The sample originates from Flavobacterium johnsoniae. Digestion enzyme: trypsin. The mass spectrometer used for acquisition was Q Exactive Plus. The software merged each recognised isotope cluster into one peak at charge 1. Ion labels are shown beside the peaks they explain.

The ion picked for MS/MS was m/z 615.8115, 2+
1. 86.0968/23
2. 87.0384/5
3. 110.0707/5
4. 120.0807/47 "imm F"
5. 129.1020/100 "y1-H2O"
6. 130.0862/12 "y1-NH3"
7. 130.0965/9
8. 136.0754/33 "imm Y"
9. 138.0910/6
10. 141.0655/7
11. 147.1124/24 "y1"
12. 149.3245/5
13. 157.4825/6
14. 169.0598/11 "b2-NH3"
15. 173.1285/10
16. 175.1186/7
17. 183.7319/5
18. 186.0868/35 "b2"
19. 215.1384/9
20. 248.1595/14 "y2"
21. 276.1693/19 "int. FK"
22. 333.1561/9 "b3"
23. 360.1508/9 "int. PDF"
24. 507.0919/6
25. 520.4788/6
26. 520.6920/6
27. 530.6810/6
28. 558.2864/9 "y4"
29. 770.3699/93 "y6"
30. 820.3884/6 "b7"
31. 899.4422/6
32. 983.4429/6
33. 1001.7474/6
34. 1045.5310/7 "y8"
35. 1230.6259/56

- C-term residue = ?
  Lysine (K)

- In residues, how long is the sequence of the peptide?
  Its length is 10 residues.

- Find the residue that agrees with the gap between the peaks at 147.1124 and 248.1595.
  The difference is 101.0471, which corresponds to threonine (T), residue mass 101.0477.

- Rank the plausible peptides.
  ANFKPDFYTK (very strong, 99%)

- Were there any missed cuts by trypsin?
  None present.